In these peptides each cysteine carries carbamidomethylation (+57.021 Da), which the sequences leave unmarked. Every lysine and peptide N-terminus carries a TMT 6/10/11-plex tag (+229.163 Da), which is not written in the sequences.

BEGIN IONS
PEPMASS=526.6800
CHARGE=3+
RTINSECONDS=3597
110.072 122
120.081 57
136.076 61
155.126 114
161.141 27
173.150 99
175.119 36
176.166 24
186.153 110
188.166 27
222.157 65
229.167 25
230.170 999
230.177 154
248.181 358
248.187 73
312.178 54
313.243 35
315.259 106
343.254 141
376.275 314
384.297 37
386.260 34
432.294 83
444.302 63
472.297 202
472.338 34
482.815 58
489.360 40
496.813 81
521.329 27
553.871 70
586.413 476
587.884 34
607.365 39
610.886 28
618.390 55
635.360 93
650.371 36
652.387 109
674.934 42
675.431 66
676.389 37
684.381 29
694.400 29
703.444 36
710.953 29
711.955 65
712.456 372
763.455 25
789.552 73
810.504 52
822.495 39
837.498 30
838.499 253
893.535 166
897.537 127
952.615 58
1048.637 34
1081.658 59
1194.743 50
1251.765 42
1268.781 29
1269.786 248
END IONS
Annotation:
376.28 → y(1) +K
489.36 → y(2) +I
586.41 → y(3) +P
472.34 → y(4)²⁺ +K
553.87 → y(5)²⁺ +Y
618.39 → y(6)²⁺ +E
343.25 → b(1) +L
472.30 → b(2) +E
635.36 → b(3) +Y
496.81 → b(4)²⁺ +K
315.26 → a(1)
444.30 → a(2)
607.37 → a(3)
650.37 → internal-EYK
136.08 → imm Y
230.17 → tag ion
Leading candidate: LEYKPIK, high, 99%
Monoisotopic mass: 1577.0161 Da
Precursor mass error: +1.3 ppm
Explained intensity: 43%
Protein's organism: Homo sapiens
Measured neutral mass: 1577.018 Da
Order not shown by the fragments: none

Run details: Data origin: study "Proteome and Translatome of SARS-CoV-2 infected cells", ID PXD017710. Sample from Homo sapiens. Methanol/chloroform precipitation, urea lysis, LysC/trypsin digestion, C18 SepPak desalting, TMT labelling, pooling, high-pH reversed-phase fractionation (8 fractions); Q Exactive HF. Experimental condition: run type: fraction series; material: cells; fraction: 6. The sample was digested using trypsin. Setup: Q Exactive HF, HCD.